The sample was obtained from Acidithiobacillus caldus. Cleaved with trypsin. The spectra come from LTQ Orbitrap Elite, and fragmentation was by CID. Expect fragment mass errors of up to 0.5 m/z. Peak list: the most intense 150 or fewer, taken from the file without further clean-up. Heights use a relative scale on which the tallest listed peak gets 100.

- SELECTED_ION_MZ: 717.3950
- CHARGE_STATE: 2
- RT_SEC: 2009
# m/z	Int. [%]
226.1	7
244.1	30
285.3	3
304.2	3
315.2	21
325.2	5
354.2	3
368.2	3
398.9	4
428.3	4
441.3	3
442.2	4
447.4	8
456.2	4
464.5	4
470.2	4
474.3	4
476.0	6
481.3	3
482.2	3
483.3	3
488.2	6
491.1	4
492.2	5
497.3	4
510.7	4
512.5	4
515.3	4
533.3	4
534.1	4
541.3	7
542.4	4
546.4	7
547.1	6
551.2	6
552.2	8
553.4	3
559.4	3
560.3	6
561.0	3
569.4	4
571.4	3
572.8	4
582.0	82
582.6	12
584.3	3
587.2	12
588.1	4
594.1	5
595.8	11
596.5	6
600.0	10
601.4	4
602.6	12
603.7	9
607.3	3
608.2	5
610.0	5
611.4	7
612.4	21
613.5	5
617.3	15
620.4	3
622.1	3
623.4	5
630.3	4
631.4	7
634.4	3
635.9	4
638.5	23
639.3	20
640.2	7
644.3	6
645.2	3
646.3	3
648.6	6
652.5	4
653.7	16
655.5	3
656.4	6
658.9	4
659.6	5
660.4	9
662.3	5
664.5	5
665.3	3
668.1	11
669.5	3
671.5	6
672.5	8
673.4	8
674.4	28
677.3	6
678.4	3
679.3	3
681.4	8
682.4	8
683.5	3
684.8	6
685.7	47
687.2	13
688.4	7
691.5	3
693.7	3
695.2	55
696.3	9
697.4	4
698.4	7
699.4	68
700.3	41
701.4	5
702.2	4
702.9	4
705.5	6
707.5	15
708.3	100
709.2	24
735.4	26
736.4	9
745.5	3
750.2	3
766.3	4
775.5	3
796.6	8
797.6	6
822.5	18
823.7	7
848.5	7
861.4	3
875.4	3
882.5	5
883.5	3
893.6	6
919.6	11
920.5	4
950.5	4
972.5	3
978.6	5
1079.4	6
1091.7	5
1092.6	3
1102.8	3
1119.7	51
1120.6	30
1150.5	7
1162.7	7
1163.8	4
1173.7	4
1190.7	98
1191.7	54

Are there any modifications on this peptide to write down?
None.

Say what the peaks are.
244.1	a3 or y2
315.2	y3
325.2	b4-H2O
428.3	a5
456.2	b5
541.3	y5
582.0	y11++
612.4	b6
613.5	b6 13C
620.4	y6-H2O
638.5	y6
668.1	y13++
682.4	b7-NH3
683.5	b7-NH3 13C
699.4	b7
708.3	precursor-H2O++
735.4	y7
736.4	y7 13C
796.6	b8
822.5	y8
823.7	y8 13C
893.6	b9
978.6	y9
1119.7	b11
1120.6	b11 13C
1190.7	b12
1191.7	b12 13C

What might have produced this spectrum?
- VGDALRSPPPEAPK, probability 0.99